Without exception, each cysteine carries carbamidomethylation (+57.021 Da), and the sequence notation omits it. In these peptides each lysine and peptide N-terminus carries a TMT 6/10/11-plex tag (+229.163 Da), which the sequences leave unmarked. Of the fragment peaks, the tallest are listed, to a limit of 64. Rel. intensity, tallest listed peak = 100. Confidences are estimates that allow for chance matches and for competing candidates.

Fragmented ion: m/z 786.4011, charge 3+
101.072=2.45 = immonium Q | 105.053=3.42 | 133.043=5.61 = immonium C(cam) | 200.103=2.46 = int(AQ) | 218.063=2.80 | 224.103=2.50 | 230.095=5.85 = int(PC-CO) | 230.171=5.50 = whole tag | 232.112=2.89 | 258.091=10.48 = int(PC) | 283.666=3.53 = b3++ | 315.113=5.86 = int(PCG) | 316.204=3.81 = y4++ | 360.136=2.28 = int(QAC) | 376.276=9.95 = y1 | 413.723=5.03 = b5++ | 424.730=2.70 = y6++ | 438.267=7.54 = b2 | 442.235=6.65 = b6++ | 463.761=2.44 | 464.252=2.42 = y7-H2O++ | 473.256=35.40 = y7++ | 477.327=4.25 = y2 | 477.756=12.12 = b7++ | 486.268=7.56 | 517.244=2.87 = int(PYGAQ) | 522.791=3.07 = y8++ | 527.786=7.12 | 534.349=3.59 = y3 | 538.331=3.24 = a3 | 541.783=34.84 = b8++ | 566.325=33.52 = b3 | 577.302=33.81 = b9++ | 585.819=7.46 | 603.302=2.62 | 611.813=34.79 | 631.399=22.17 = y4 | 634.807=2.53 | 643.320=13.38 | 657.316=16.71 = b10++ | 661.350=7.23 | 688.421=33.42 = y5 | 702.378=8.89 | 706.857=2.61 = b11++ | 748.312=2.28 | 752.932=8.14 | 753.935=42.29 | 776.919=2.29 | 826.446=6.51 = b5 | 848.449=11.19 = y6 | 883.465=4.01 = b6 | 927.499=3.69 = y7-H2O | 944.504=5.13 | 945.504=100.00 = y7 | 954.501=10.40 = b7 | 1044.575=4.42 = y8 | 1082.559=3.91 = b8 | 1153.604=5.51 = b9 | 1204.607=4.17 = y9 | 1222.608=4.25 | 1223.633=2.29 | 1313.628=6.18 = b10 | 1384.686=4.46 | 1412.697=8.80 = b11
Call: AHQPYGAQACVPCGPGTK
Chance of being right: 0.99
PTMs: only the fixed ones | Mass error: -0.3 ppm | Explained intensity: 74% | Backbone bonds with an ion: 15 of 17 | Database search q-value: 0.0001

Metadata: Organism: Rattus norvegicus. Experimental condition: material: adenohypophysis; multiplexed conditions: negative control and GnRH (gonadorelin) treated. Digestion was done with trypsin. Instrument: Q Exactive HF, HCD.